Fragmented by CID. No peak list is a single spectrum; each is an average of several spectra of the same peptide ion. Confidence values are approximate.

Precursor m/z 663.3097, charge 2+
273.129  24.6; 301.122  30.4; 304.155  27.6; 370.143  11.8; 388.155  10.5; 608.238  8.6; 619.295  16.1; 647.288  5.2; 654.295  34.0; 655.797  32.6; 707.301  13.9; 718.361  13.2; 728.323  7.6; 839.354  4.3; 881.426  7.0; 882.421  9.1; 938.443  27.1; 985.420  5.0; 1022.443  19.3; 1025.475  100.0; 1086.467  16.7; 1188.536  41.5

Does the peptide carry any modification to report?
None to report.

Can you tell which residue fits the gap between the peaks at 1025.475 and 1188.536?
It works out to 163.061, which fits tyrosine (Y) (residue mass 163.063).

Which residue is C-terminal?
That is arginine (R).

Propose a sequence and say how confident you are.
HYSGYVTVDER, probability 0.99

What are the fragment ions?
304.16 -> y2 | 619.30 -> y5 | 718.36 -> y6 | 881.43 -> y7 | 938.44 -> y8 | 1025.48 -> y9 | 1188.54 -> y10 | 301.12 -> b2 | 388.16 -> b3 | 608.24 -> b5 | 707.30 -> b6 | 1022.44 -> b9 | 370.14 -> b3-H2O | 273.13 -> a2 | 654.30 -> prec-H2O++

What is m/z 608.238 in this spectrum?
m/z 608.238 is due to b5, that is, the first 5 residues (HYSGY), charge 1+.

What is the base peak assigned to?
What appears at m/z 1025.475 is y9, namely the last 9 residues (SGYVTVDER), charge 1+.

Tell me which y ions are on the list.
y2, y5, y6, y7, y8, y9 and y10.

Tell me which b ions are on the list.
b2, b3, b5, b6 and b9.